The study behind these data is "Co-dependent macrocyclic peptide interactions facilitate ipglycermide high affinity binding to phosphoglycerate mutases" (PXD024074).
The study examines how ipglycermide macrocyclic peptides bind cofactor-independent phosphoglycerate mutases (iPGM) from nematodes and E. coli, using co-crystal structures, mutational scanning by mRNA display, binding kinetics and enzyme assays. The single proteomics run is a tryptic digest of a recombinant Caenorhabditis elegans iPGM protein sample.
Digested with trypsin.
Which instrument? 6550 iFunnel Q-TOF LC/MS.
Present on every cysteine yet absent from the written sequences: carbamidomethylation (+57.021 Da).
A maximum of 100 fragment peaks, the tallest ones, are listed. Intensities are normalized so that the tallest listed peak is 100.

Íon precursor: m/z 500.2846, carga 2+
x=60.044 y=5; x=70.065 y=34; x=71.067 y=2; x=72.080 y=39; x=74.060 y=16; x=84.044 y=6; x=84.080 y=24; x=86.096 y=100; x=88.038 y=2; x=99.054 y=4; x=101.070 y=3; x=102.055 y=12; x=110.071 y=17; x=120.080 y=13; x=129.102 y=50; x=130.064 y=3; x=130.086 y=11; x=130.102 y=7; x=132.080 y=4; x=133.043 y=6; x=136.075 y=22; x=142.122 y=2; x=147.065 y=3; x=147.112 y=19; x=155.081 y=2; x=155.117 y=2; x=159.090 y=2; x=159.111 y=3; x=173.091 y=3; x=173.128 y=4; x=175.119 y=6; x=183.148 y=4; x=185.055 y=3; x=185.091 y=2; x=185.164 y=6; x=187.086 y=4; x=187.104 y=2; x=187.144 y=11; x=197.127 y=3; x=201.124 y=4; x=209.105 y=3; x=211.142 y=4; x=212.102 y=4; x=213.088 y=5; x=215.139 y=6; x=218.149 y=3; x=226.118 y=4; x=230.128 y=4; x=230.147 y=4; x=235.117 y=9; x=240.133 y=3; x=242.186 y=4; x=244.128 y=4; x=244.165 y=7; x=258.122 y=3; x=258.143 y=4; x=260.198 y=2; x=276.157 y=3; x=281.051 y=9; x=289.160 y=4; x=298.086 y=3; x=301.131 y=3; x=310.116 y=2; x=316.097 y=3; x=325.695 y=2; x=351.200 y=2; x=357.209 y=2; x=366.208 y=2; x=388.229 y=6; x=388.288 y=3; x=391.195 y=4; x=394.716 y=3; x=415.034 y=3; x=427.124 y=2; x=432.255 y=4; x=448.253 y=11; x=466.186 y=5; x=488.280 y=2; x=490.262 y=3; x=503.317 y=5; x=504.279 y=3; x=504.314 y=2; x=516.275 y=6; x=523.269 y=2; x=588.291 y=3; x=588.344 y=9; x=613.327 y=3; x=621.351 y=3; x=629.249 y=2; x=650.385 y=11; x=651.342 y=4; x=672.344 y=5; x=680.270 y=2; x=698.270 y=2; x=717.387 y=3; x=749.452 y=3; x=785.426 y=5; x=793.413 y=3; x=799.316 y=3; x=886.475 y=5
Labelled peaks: 60.044 S immonium | 70.065 P immonium | 71.067 P immonium 13C | 74.060 T immonium | 84.080 K-NH3 immonium | 86.096 L/I immonium | 110.071 H immonium | 120.080 F immonium | 129.102 y1-H2O | 130.086 y1-NH3 | 147.112 y1 | 187.144 a2 | 197.127 b2-H2O | 215.139 b2 | 351.200 y3 | 448.253 y4 | 672.344 y6 | 785.426 y7 | 886.475 y8
What it could be: {"LTLSHPGFK": "80%"}